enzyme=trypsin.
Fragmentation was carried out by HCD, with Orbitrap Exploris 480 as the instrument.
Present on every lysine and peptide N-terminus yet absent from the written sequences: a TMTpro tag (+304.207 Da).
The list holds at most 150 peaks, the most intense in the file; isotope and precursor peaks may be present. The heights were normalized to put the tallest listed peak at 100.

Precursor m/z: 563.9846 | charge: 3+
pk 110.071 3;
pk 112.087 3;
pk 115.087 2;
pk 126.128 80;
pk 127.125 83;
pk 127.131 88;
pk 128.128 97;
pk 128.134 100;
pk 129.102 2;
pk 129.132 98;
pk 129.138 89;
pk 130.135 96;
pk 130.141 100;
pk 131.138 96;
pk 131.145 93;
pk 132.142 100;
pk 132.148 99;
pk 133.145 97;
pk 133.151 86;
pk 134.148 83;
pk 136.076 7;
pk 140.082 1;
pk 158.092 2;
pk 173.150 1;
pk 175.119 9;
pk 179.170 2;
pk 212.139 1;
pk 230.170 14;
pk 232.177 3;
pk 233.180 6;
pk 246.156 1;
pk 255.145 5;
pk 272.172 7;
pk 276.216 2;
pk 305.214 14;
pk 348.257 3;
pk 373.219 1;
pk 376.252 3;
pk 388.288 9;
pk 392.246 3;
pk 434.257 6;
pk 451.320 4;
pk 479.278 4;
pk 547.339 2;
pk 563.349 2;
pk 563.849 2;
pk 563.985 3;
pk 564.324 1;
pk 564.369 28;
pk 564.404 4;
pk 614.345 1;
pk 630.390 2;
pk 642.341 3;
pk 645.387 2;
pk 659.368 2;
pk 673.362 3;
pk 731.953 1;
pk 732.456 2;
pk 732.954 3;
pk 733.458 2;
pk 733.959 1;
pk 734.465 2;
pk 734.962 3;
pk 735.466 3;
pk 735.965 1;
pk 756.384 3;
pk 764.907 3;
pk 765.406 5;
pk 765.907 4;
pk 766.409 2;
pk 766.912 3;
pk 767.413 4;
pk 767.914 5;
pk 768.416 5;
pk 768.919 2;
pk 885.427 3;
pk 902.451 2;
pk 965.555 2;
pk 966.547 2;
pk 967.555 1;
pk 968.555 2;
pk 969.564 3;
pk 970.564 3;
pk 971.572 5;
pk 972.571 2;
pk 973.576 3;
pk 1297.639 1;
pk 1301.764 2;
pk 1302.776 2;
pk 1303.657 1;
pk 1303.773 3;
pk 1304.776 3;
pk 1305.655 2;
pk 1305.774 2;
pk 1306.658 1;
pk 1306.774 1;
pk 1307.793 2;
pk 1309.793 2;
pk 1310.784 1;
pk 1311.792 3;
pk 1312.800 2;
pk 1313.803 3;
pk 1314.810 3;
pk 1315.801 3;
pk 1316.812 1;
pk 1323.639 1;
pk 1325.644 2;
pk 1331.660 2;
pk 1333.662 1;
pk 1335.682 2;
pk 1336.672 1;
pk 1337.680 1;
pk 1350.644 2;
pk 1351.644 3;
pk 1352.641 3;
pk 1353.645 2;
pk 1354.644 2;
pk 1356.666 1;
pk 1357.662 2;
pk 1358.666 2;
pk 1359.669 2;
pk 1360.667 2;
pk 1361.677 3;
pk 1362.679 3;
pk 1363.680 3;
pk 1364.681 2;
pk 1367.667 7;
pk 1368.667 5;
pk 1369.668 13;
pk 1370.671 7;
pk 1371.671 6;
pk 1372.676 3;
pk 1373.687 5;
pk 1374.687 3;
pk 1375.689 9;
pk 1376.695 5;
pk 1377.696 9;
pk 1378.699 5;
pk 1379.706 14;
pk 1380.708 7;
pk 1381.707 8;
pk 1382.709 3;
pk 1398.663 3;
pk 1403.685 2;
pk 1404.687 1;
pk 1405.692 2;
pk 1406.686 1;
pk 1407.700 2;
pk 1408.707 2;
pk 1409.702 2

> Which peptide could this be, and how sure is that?
SSYNEKTPR, 0.99

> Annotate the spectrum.
* 128.134 = reporter ion
* 130.141 = reporter ion
* 132.142 = reporter ion
* 132.148 = reporter ion
* 129.132 = reporter ion
* 128.128 = reporter ion
* 133.145 = reporter ion
* 130.135 = reporter ion
* 131.138 = reporter ion
* 131.145 = reporter ion
* 129.138 = reporter ion
* 127.131 = reporter ion
* 133.151 = reporter ion
* 127.125 = reporter ion
* 134.148 = reporter ion
* 126.128 = reporter ion
* 305.214 = intact tag
* 175.119 = y1+
* 272.172 = y2+
* 136.076 = imm Y
* 255.145 = y2-NH3+
* 479.278 = b2+
* 112.087 = imm R-NH3
* 392.246 = b1+
* 756.384 = b4+
* 642.341 = b3+
* 563.985 = precursor+++
* 885.427 = b5+
* 158.092 = y1-NH3+
* 659.368 = b6++
* 373.219 = y3+
* 564.324 = precursor+++ iso1
* 614.345 = a3+